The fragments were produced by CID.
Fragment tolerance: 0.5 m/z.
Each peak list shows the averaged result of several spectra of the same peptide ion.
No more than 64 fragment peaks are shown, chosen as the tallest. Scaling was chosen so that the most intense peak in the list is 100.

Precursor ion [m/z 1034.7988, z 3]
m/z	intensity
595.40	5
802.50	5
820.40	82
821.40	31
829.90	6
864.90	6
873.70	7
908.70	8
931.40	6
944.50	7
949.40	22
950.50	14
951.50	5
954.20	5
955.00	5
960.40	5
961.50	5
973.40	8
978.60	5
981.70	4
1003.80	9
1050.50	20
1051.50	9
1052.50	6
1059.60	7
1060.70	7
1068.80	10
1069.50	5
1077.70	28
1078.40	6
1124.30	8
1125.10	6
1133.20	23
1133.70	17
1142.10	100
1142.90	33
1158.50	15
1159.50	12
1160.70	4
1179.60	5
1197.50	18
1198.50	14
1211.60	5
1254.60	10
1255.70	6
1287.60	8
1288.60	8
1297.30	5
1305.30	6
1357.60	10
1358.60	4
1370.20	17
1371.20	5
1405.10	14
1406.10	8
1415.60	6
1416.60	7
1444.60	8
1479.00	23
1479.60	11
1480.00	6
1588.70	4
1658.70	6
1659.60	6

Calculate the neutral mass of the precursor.
Applying (m/z − 1.00728) × 3 yields 3101.375 Da.

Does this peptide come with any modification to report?
Modified: yes (oxidation on M4 and carbamidomethylation on C17).

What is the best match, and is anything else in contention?
VVYM[+15.9949]ENGHIVEQGDASC[+57.0215]FTEPQTEAFK
Confidence in the match: confident

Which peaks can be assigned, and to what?
y(5) (595.40), y(7) (820.40), y(7)+i (821.40), b(15)^2 (829.90), y(16)^2 or y(24)-18^3 (908.70), y(8)-18 (931.40), b(17)-18^2 (944.50), y(8) (949.40), y(8)+i (950.50), y(17)^2 (973.40), y(9) (1050.50), y(9)+i (1051.50), b(9) (1059.60), b(19)^2 (1077.70), b(20)-18^2 (1133.20), b(20)^2 (1142.10), b(10) (1158.50), b(10)+i (1159.50), y(10)-18 (1179.60), y(10) (1197.50), y(10)+i (1198.50), b(22)^2 (1254.60), b(11) (1287.60), y(23)-18^2 (1288.60), y(11) (1357.60), y(11)+i (1358.60), b(25)^2 (1405.10), b(12) (1415.60), y(12) (1444.60), b(26)^2 (1479.00), b(15) (1658.70), b(15)+i (1659.60)